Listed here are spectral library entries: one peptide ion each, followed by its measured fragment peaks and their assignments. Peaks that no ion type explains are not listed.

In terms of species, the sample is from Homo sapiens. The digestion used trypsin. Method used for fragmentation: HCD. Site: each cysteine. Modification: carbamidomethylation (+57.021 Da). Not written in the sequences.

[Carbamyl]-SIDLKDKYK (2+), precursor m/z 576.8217
129.1031 | 1000 y1-H2O
130.0872 | 274 y1-NH3
131.0459 | 203 b1
136.0769 | 240 imm. Y
147.1138 | 467 y1
201.1245 | 280 internal-ID-CO
226.1201 | 434 b2-H2O
229.1192 | 108 internal-ID
244.1301 | 112 b2
292.1681 | 122 y2-H2O
310.1779 | 331 y2
341.1455 | 94 b3-H2O
359.1582 | 395 b3
397.7443 | 125 y6 2+
438.2731 | 292 y3
455.2594 | 181 y7 2+
472.2406 | 116 b4
511.8008 | 279 y8 2+
535.2889 | 148 y4-H2O
553.3013 | 408 y4
567.8129 | 309 parent-H2O 2+
568.3082 | 497 parent-NH3 2+
681.3978 | 464 y5
715.3632 | 163 b6
794.4827 | 459 y6
843.4640 | 106 b7
909.5098 | 764 y7
1006.5219 | 202 b8
Estimated confidence: 99%

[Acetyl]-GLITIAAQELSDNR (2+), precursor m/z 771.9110
175.1190 | 60 y1
187.1435 | 20 internal-IT-CO
197.1289 | 49 internal-IT-H2O
213.1235 | 136 b2
215.1389 | 92 internal-IT
272.1357 | 63 y2-NH3
286.1764 | 14 internal-TIA
289.1619 | 448 y2
298.2127 | 133 a3
326.2077 | 262 b3
387.1598 | 11 y3-NH3
399.2612 | 12 a4
404.1895 | 191 y3
409.2449 | 1000 b4-H2O
427.2552 | 301 b4
473.2070 | 16 y4-H2O
474.1965 | 33 y4-NH3
491.2210 | 583 y4
522.3290 | 842 b5-H2O
540.3392 | 238 b5
587.2773 | 12 y5-NH3
593.3674 | 14 b6-H2O
604.3050 | 212 y5
611.3769 | 454 b6
682.4130 | 157 b7
715.3306 | 18 y6-H2O
733.3478 | 206 y6
843.3901 | 13 y7-H2O
844.3810 | 79 y7-NH3
861.4058 | 231 y7
914.4364 | 38 y8-H2O
915.4176 | 59 y8-NH3
932.4447 | 405 y8
939.5140 | 209 b9
985.4703 | 38 y9-H2O
986.4600 | 94 y9-NH3
1003.4802 | 584 y9
1052.5968 | 11 b10
1098.5548 | 11 y10-H2O
1099.5303 | 18 y10-NH3
1116.5630 | 127 y10
1200.5856 | 29 y11-NH3
1217.6141 | 174 y11
Estimated confidence: 99%

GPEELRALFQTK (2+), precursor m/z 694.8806
101.0713 | 142 imm. Q
120.0810 | 228 imm. F
127.0867 | 270 a2
129.1024 | 437 y1-H2O
130.0863 | 301 y1-NH3
147.1128 | 581 y1
155.0815 | 259 b2
212.1029 | 50 internal-QT-H2O
227.1028 | 46 internal-PE
230.1149 | 57 internal-QT
230.1499 | 224 y2-H2O
248.1605 | 1000 y2
276.1343 | 120 internal-FQ
284.1240 | 156 b3
358.2087 | 186 y3-H2O
359.1922 | 242 y3-NH3
376.2185 | 189 y3
413.1669 | 101 b4
433.7404 | 59 b8 2+
488.8006 | 74 y8 2+
507.2742 | 78 b9 2+
523.2869 | 287 y4
553.3222 | 148 y9 2+
571.3042 | 137 b10 2+
612.8216 | 62 b11-H2O 2+
621.8273 | 85 b11 2+
636.3715 | 57 y5
666.3707 | 102 y11 2+
682.3513 | 152 b6
685.8749 | 484 parent-H2O 2+
686.3723 | 815 parent-NH3 2+
707.4094 | 87 y6
753.3901 | 131 b7
838.4777 | 134 a8
846.4785 | 42 y7-NH3
863.5107 | 98 y7
866.4722 | 518 b8
959.5601 | 60 y8-NH3
976.5952 | 131 y8
985.5489 | 138 a9
1013.5417 | 617 b9
1088.6085 | 49 y9-NH3
1105.6310 | 86 y9
1113.6028 | 145 a10
1141.6002 | 722 b10
1214.6534 | 105 a11
1224.6355 | 65 b11-H2O
1234.6753 | 76 y10
1242.6478 | 241 b11
Estimated confidence: 99%

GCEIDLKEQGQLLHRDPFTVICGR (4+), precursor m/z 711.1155
101.0720 | 448 imm. Q
102.0560 | 249 imm. E
110.0723 | 510 imm. H
120.0817 | 542 imm. F
190.0656 | 346 a2
218.0609 | 1000 b2
242.1511 | 475 internal-QL
347.1037 | 626 b3
392.1724 | 214 y3
505.2574 | 396 y4
604.3264 | 273 y5
679.3475 | 449 y11 2+
705.3778 | 386 y6
718.7174 | 300 y18 3+
735.8900 | 514 y12 2+
756.4117 | 343 y19 3+
792.4308 | 376 y13 2+
794.7541 | 695 y20 3+
832.4493 | 567 y21 3+
875.4642 | 974 y22 3+
884.9745 | 228 y15 2+
885.4783 | 316 y15 2+ iso1
949.0031 | 188 y16 2+
949.5002 | 731 y8
1013.5241 | 381 y17 2+
Estimated confidence: 99%